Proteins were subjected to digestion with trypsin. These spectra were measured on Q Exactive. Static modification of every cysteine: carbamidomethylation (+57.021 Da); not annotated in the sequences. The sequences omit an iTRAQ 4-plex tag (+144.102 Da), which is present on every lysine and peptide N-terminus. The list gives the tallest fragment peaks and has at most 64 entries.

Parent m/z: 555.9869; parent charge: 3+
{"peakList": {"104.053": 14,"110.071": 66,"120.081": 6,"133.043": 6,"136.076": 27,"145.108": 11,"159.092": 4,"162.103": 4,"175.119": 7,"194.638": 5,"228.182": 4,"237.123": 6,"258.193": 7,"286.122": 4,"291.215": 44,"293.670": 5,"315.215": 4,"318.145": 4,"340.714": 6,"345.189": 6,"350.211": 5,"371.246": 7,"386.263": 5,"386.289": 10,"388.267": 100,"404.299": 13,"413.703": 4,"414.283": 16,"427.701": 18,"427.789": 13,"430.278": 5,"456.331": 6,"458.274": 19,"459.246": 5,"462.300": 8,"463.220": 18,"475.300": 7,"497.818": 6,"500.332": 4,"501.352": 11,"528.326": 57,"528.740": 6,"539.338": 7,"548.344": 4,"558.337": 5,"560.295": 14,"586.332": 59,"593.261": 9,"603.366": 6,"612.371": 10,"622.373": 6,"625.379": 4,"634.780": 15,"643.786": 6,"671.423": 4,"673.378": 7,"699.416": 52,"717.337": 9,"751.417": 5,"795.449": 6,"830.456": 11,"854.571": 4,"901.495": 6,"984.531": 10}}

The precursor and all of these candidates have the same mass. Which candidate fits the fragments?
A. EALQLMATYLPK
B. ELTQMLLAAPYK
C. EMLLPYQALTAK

EALQLMATYLPK (A).

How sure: near certain
Identified fragments: y(2) at 388.267, b(4) at 586.332, b(5) at 699.416, y(1) at 291.215, immonium Y at 136.076, b(3) at 458.274, immonium M at 104.053, b(6) at 830.456, y(3) at 501.352, tag ion at 145.108, b(8)-H2O at 984.531, b(2) at 345.189, b(7) at 901.495, a(4) at 558.337, y(2)^2+ at 194.638, a(3) at 430.278, a(5) at 671.423